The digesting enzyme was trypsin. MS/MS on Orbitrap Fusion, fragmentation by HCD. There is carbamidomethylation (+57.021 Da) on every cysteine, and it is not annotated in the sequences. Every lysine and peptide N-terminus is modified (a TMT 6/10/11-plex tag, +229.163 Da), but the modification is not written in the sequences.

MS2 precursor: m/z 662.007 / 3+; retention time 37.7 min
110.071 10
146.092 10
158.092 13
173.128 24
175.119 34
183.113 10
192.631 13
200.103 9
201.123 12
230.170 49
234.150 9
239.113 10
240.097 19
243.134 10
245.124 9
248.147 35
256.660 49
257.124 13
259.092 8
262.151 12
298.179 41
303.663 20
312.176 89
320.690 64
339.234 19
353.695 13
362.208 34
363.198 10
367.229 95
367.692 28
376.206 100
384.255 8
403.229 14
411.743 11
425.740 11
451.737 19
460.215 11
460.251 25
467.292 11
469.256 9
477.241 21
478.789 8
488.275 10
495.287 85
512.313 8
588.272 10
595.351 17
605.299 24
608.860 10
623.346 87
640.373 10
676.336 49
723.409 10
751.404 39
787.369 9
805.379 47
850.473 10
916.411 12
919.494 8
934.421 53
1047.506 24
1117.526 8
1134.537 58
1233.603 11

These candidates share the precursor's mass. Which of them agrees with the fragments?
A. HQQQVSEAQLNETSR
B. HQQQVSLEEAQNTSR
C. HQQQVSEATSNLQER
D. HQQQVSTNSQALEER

It's B: HQQQVSLEEAQNTSR.

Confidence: 99%
Assignments:
m/z 110.071: H immonium
m/z 158.092: y1-NH3
m/z 173.128: int(SL-CO)
m/z 175.119: y1
m/z 183.113: int(SL-H2O)
m/z 200.103: int(AQ)
m/z 201.123: int(SL)
m/z 230.170: whole tag
m/z 243.134: int(LE)
m/z 245.124: y2-NH3
m/z 248.147: b2++
m/z 257.124: int(QQ)
m/z 259.092: int(EE)
m/z 262.151: y2
m/z 303.663: b3-NH3++
m/z 312.176: b3++
m/z 339.234: a1
m/z 363.198: y3
m/z 367.229: b1
m/z 367.692: b4-NH3++
m/z 376.206: b4++
m/z 425.740: b5++
m/z 460.215: y4-NH3
m/z 460.251: b6-H2O++
m/z 467.292: a2
m/z 469.256: b6++
m/z 477.241: y4
m/z 495.287: b2
m/z 588.272: y5-NH3
m/z 595.351: a3
m/z 605.299: y5
m/z 623.346: b3
m/z 676.336: y6
m/z 723.409: a4
m/z 751.404: b4
m/z 787.369: y7-H2O
m/z 805.379: y7
m/z 850.473: b5
m/z 916.411: y8-H2O
m/z 919.494: b6-H2O
m/z 934.421: y8
m/z 1047.506: y9
m/z 1134.537: y10
m/z 1233.603: y11